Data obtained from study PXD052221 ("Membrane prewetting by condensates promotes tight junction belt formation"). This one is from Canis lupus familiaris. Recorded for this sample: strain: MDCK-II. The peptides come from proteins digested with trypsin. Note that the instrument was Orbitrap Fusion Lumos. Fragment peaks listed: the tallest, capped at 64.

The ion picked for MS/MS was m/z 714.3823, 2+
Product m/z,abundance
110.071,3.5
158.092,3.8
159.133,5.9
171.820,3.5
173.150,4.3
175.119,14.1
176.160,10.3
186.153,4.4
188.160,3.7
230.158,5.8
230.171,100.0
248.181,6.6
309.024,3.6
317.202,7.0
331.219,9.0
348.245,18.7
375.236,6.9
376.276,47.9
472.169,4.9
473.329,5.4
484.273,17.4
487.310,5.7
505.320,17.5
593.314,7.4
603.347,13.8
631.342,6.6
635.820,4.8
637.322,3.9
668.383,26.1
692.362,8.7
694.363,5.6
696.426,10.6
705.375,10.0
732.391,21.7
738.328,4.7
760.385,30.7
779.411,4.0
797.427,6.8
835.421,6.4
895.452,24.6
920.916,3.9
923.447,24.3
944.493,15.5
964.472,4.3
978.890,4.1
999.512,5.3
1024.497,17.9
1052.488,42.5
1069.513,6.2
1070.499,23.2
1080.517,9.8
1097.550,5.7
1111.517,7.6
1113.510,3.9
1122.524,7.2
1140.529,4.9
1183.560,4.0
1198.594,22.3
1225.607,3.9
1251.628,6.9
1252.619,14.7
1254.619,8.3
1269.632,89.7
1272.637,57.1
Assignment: [TMT6plex]-TH[Oxidation]FEYEK[TMT6plex], high
PTMs: a TMT 6/10/11-plex tag on the N-terminus, oxidation on H2 and a TMT 6/10/11-plex tag on K7 | Mass error: +0.2 ppm | Cleavages seen: 6 of 6 | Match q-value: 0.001 | From protein: Tight junction protein 1 (TJP1, O97758) | Residues: 522-528 | Precursor neutral mass: 1426.750 Da
Ions assigned: 110.071 (imm H), 230.171 (tag ion), 331.219 (b1), 376.276 (y1), 484.273 (b2), 487.310 (y2-H2O), 505.320 (y2), 603.347 (a3), 631.342 (b3), 668.383 (y3), 705.375 (p-H2O++), 732.391 (a4), 760.385 (b4), 779.411 (y4-H2O), 797.427 (y4), 895.452 (a5), 923.447 (b5), 944.493 (y5), 1024.497 (a6), 1052.488 (b6), 1080.517 (y6-NH3), 1097.550 (y6)